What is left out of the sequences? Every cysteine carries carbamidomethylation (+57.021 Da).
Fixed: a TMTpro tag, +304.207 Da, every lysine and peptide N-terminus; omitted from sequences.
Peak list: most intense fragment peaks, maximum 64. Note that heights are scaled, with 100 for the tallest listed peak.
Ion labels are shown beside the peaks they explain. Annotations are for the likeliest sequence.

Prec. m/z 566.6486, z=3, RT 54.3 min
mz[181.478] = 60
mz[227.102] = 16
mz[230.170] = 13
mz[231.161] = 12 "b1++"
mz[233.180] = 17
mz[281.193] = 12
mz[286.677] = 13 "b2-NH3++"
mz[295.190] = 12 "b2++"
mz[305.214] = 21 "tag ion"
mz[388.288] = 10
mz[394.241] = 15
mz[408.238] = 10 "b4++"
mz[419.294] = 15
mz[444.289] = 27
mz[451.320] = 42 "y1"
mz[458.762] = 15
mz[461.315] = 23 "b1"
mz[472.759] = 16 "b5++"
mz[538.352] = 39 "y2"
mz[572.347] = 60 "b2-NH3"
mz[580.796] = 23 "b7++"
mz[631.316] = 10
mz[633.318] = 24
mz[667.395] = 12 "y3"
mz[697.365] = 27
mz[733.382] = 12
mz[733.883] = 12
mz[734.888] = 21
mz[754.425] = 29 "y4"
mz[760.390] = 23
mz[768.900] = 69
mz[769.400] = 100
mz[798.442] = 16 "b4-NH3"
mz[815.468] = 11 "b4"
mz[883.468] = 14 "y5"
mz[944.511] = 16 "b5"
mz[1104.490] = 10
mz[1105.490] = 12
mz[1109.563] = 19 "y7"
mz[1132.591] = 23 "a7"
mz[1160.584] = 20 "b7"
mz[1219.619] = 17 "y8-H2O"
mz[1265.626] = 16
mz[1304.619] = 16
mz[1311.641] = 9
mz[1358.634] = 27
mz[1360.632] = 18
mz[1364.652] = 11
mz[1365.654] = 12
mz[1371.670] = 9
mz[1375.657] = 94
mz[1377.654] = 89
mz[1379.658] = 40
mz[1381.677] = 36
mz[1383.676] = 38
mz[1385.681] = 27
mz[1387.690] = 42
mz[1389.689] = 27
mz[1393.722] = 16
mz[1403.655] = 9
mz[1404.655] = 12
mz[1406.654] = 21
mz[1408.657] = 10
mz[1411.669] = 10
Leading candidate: RQPEESESK
Est. probability: 0.99
Mods: only the fixed ones | Formula: C59[13C]14H122N16[15N]4O25 | Theoretical neutral mass: 1696.9241 Da | Mass error: -0.1 ppm | Matched intensity: 29% | Bonds covered: 7 of 8 | Precursor neutral mass: 1696.924 Da | Residues the ladder does not order: P3-E4

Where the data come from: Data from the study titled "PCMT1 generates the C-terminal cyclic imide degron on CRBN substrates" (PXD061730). Species in the dataset: Homo sapiens and Mus musculus. Sample details: run type: fraction series; material: hippocampus; tmt channels: wild type and Crbn knockout mice (4 each); fraction: 10. The protein sample was treated with trypsin for digestion. Fragment spectra were generated by HCD and measured on Orbitrap Eclipse.